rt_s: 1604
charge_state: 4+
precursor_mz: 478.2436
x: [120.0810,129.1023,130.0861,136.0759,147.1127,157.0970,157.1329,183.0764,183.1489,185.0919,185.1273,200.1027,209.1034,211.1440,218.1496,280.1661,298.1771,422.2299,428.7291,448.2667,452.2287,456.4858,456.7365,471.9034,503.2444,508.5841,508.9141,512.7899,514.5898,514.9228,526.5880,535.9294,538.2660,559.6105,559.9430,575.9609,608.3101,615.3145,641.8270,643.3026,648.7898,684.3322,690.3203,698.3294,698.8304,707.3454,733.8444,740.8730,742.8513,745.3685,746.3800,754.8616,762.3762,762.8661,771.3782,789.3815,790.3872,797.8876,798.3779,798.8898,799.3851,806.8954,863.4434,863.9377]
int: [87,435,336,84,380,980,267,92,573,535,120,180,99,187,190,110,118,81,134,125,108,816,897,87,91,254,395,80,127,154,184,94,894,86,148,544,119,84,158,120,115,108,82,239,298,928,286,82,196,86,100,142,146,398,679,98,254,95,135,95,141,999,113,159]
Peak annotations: 129.1023 is y1-H2O, 130.0861 is y1-NH3, 147.1127 is y1, 157.0970 is a2, 157.1329 is internal LA-CO, 183.1489 is internal PL-CO, 185.0919 is b2, 185.1273 is internal LA, 200.1027 is internal AQ, 211.1440 is internal PL, 218.1496 is y2, 280.1661 is b3-H2O, 298.1771 is b3, 448.2667 is y7++, 456.4858 is y15++++, 456.7365 is y15++++ isotope, 471.9034 is y11+++, 512.7899 is y8++, 514.5898 is y12+++, 514.9228 is y12+++ isotope, 538.2660 is y13+++, 575.9609 is y14+++, 608.3101 is y15+++, 641.8270 is y10++, 698.8304 is y11-NH3++, 707.3454 is y11++, 762.3762 is y12-H2O++, 762.8661 is y12-NH3++, 771.3782 is y12++, 797.8876 is y13-H2O++, 798.3779 is y13-NH3++, 806.8954 is y13++, 863.4434 is y14++, 863.9377 is y14++ isotope
Top candidate: SPLAQMEEERREHVAK [0.99]
PTMs: none
Chemical formula: C79H132N26O27S
Calculated mass: 1908.9476 Da
Precursor error: -1.2 ppm
Matched intensity: 75%
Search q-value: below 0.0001
Order taken from the database: R10-V14

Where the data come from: Species in the dataset: Homo sapiens and Mus musculus. Enzyme: trypsin. Fragmentation used: HCD.